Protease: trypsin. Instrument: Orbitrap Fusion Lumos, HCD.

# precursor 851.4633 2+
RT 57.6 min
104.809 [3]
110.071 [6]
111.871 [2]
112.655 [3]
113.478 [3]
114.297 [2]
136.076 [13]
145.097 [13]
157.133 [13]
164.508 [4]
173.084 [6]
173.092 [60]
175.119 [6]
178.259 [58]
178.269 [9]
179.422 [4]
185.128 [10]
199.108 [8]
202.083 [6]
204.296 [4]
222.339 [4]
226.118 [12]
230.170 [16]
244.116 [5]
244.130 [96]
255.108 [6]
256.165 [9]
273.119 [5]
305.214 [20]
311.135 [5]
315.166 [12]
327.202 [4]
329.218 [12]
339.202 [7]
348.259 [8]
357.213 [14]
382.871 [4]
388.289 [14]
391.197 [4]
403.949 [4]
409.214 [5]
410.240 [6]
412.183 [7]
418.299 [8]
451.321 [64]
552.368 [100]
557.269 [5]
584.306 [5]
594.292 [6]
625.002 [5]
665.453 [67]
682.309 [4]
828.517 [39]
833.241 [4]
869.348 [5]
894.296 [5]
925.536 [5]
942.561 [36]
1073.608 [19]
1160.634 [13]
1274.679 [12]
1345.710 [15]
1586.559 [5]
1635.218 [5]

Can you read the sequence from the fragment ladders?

Precursor m/z 851.4633, charge 2+, neutral mass 1700.912 Da.

y series | from C-terminus | start H2O + H+ (19.018):
y1 451.321: +432.303 = K(+304.21)
y2 552.368: +101.047 = T
y3 665.453: +113.085 = L/I
y4 828.517: +163.064 = Y
y5 942.561: +114.044 = N
y6 1073.608: +131.047 = M
y7 1160.634: +87.026 = S
y8 1274.679: +114.045 = N
y9 1345.710: +71.031 = A
Mass difference, last y ion to MH+: 356.21 = residues not identified by this step

The b series is read from the N-terminus and starts from a proton (1.007):
b2 173.092: +172.085 = a mass that would fit A + T
b3 244.130: +71.038 = A
b4 357.213: +113.083 = L/I

Combined: [172.085]ALANSMNYLTK(+304.21). These steps give only the mass of each gap. Any L could be I.

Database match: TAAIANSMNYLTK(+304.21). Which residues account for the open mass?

172.085 = TA (calculated 172.085)
Whole peptide: calculated 1700.909 Da, measured 1700.912.

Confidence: very high
Interpreted peaks: {"552.368": "y2", "244.130": "b3", "665.453": "y3", "451.321": "y1", "173.092": "b2", "828.517": "y4", "942.561": "y5", "305.214": "intact tag", "1073.608": "y6", "1345.710": "y9", "357.213": "b4", "145.097": "a2", "157.133": "internal AI-CO", "1160.634": "y7", "136.076": "immonium Y", "226.118": "b3-H2O", "329.218": "a4", "1274.679": "y8", "185.128": "internal AI", "256.165": "internal AAI", "339.202": "b4-H2O", "410.240": "b5-H2O", "202.083": "internal NS", "255.108": "internal ANS-H2O", "925.536": "y5-NH3", "273.119": "internal ANS", "391.197": "internal NYL", "327.202": "internal AAIA"}